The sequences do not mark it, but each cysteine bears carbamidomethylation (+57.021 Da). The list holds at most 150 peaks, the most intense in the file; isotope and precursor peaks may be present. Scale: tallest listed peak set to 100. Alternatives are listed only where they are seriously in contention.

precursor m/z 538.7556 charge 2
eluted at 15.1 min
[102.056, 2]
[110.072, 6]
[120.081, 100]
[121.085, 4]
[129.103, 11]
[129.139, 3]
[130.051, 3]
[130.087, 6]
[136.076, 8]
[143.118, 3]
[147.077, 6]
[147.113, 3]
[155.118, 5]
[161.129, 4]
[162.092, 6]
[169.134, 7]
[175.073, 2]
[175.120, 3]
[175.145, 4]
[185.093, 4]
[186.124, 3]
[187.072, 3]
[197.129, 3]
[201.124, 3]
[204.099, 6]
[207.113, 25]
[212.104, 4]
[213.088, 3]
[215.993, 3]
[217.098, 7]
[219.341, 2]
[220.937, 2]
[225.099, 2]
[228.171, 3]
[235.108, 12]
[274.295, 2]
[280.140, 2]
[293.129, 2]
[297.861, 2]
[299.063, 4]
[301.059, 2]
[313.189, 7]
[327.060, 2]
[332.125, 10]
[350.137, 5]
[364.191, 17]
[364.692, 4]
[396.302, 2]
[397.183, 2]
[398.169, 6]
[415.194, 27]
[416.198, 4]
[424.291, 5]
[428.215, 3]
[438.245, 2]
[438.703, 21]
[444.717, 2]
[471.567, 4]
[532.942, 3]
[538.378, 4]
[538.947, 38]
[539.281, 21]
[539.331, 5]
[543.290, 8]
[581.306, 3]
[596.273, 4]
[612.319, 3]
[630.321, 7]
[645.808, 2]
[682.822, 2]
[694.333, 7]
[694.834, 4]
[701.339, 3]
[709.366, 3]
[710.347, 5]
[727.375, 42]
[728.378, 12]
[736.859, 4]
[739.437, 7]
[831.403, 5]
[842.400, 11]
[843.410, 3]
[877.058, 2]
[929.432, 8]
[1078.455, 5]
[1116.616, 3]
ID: FSDPSKPNGQ
Reliability: 0.99
Could also be: none close
PTMs: none
Formula: C46H69N13O17
Mass error: +3.0 ppm
Explained intensity: 57%
Backbone bonds with an ion: 8 of 9
Neutral mass: 1075.497 Da
Cleavage: one end was not made by the enzyme
Peak identities:
y1 147.08
y2 204.10
y4 415.19
y5 543.29
y6 630.32
y7 727.38
y7^2 364.19
y8 842.40
y9 929.43
b2 235.11
b3 350.14
y1-NH3 130.05
y2-NH3 187.07
y4-H2O 397.18
y4-NH3 398.17
y7-H2O 709.37
y7-NH3 710.35
b2-H2O 217.10
b3-H2O 332.13
a2 207.11
int. PS 185.09
int. PN 212.10
int. DP 213.09
int. PSK 313.19
int. DPSK 428.22
int. PSKPNG 581.31
immonium F 120.08
immonium F iso1 121.09
y7^2 iso1 364.69
y4 iso1 416.20
y7 iso1 728.38
y8 iso1 843.41

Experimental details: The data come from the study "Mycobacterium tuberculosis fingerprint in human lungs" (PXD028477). The study's record names Homo sapiens and Mycobacterium tuberculosis H37Rv. Conditions of this sample: material: exhaled breath condensate; extract: total protein, trypsin digest. Protease used: trypsin. Data acquired on Q Exactive HF-X.